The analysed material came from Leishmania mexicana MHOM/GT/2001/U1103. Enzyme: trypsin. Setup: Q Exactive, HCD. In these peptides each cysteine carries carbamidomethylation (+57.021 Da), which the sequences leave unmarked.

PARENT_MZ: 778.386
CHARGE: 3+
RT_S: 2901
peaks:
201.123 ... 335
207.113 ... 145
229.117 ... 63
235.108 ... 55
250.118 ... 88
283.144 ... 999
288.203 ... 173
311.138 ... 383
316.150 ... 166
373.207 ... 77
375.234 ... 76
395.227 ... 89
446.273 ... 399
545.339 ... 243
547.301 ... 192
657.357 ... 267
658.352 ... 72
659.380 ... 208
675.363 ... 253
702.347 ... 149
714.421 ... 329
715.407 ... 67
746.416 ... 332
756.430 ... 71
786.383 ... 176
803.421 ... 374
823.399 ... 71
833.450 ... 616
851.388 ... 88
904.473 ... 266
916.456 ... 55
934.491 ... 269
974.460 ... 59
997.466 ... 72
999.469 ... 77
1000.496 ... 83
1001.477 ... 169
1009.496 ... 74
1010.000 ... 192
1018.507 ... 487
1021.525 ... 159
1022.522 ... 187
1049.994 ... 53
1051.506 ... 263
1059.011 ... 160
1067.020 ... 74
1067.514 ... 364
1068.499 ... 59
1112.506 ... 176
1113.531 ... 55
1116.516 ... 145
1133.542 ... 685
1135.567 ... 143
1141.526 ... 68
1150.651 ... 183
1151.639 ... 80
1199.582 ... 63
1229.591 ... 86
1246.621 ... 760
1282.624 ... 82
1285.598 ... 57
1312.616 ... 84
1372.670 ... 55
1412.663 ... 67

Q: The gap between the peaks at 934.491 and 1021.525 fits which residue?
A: The match is serine (S): gap 87.034, residue mass 87.032.

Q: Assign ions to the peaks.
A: 833.450 y8; 446.273 y4; 201.123 b2; 746.416 y7; 934.491 y9; 1051.506 b9; 545.339 y5; 659.380 y6; 1022.522 y10 M+1; 288.203 y2; 316.150 b3; 1021.525 y10; 1135.567 y11; 1312.616 b11; 1000.496 y18-H2O(2+); 1282.624 y12; 375.234 y3; 1067.020 y19(2+); 1009.496 y18(2+); 823.399 b7

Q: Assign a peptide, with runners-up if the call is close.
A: SLDSTYRVEFNSTSSNVASLR, probability 99%

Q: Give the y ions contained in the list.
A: y2, y3, y4, y5, y6, y7, y8, y9, y10, y11, y12, y18 and y19.

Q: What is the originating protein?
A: Uncharacterized protein (LMXM_04_0800, E9AK63), residues 161 to 181.